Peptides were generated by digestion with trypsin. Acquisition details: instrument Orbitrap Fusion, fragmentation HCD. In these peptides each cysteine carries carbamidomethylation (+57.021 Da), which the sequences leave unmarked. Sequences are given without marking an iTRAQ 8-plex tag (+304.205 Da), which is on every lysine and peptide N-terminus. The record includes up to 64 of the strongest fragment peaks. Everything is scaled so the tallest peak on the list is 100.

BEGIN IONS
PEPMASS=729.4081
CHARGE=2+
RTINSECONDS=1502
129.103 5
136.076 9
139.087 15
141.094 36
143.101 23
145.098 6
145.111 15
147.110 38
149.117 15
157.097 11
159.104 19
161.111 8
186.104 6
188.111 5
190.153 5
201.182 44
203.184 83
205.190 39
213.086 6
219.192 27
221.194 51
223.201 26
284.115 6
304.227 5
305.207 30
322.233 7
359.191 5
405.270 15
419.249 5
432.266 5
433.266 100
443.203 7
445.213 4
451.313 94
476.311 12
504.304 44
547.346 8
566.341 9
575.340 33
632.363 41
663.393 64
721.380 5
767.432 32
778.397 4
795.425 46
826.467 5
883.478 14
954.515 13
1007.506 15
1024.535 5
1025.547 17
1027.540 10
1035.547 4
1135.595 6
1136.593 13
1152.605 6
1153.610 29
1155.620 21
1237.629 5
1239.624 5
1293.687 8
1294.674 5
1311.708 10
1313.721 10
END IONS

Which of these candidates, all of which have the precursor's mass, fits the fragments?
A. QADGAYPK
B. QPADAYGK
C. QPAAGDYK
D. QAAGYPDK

QAAGYPDK, listed as D.

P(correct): 99%
Marked peaks: 451.313 = y1; 566.341 = y2; 663.393 = y3; 883.478 = y5; 954.515 = y6; 1025.547 = y7; 433.266 = b1; 504.304 = b2; 575.340 = b3; 632.363 = b4; 795.425 = b5; 1007.506 = b7; 778.397 = b5-NH3; 405.270 = a1; 476.311 = a2; 547.346 = a3; 767.432 = a5; 213.086 = internal PD; 136.076 = imm. Y